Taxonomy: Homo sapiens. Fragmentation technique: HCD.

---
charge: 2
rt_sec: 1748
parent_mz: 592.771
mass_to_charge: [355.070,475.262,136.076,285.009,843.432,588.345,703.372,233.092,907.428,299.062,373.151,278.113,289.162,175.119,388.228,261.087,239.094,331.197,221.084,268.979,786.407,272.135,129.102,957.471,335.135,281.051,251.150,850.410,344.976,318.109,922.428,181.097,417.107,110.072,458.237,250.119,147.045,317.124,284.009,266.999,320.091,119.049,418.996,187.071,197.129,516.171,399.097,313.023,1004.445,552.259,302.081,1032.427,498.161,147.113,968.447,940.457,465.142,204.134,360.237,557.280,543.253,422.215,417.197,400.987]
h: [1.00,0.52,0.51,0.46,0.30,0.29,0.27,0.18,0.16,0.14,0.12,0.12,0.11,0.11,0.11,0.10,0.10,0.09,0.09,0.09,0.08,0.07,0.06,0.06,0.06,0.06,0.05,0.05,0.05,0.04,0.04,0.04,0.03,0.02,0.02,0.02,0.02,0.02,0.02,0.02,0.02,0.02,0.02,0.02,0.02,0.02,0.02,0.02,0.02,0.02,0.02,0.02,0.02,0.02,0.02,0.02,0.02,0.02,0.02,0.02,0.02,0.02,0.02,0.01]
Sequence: YNGM(ox)DLSVNR
Estimated probability: 99%
Molecular formula: C48H77N15O18S
Intensity explained: 51%
Backbone bonds with an ion: 8 of 9
Protein: Homeobox protein Hox-B5 (HOXB5, P09067)
Residues: 49-58
Protein's organism: Homo sapiens
Order taken from the database: Y1-N2
Matched peaks: 136.076 (imm. Y); 175.119 (y1); 250.119 (a2); 261.087 (b2-NH3); 272.135 (y2-NH3); 278.113 (b2); 289.162 (y2); 317.124 (b3-H2O); 318.109 (b3-NH3); 320.091 (internal GM(ox)D); 335.135 (b3); 388.228 (y3); 417.197 (y7-NH3^2+); 458.237 (y4-NH3); 465.142 (b4-NH3); 475.262 (y4); 588.345 (y5); 703.372 (y6); 786.407 (y7-CH4SO); 843.432 (y8-CH4SO); 850.410 (y7); 907.428 (y8); 957.471 (y9-CH4SO); 1004.445 (y9-NH3)